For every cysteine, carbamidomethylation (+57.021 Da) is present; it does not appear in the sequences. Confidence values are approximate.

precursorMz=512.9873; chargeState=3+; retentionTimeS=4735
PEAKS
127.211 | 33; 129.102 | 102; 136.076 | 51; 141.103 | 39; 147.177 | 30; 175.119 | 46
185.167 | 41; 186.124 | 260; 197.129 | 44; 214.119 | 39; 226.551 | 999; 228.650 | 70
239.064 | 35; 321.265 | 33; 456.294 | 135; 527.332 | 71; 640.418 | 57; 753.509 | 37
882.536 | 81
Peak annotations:
- 175.119: y1 +R
- 456.294: y4 +PLA
- 228.650: y4²⁺
- 527.332: y5 +A
- 640.418: y6 +L
- 753.509: y7 +L
- 882.536: y8 +E
- 214.119: b2 +NV
- 186.124: a2
Match: NVLTVKELLAPLAR
ID confidence: 99%
Modifications: none
Theoretical neutral mass: 1535.9399 Da
Intensity explained: 36%
Bonds covered: 7 of 13
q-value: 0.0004
Observed mass: 1535.940 Da
Order not fixed by the main ion series: N1-V2, L3-K6, P11-A13

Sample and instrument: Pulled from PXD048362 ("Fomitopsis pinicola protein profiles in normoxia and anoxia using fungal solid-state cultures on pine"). The specimen is from Fomitopsis pinicola. Digestion of the proteins employed trypsin. Instrument: Orbitrap Exploris 480.